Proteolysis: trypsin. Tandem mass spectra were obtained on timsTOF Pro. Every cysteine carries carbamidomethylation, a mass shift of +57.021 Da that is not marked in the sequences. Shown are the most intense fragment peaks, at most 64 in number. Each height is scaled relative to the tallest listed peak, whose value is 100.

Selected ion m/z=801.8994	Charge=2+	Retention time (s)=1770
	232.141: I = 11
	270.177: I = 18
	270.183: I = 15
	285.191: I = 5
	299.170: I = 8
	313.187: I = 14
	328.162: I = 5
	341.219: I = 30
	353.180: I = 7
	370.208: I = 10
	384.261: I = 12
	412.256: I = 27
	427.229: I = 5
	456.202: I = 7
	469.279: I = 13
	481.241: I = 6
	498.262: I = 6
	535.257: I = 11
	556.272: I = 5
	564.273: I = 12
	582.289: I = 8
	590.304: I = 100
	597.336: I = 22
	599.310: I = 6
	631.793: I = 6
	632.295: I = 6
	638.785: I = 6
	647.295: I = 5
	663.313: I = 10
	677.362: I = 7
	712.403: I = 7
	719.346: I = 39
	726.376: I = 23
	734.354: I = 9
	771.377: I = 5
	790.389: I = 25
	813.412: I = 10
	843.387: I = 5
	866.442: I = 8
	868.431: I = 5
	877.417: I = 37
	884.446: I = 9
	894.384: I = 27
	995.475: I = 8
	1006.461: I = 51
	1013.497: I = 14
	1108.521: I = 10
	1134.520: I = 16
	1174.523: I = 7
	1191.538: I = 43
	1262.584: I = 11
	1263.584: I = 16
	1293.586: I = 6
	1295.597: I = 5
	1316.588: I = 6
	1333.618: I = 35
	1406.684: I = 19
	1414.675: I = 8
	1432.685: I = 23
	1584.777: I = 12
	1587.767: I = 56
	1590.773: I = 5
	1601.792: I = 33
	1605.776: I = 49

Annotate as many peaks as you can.
y5 = 590.30; y9 = 1006.46; y11 = 1191.54; y6 = 719.35; y8 = 877.42; y13 = 1333.62; b4 = 341.22; b5 = 412.26; y7 = 790.39; b8 = 726.38; y14 = 1432.69; b7 = 597.34; y10 = 1134.52; y12 isotope = 1263.58; b3 = 270.18; b11 = 1013.50; b6 = 469.28; a5 = 384.26; y12 = 1262.58; y2 = 232.14; b9 = 813.41; b10 = 884.45; b11-H2O = 995.48; y14-H2O = 1414.68; internal-VAAG = 299.17; b10-H2O = 866.44; y11-NH3 = 1174.52; y13-NH3 = 1316.59; y12++ isotope = 632.30; y12++ = 631.79; internal-AAGQ = 328.16

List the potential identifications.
{"GIVAAGQESAEPNFGR": "99%"}

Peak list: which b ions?
b3, b4, b5, b6, b7, b8, b9, b10 and b11.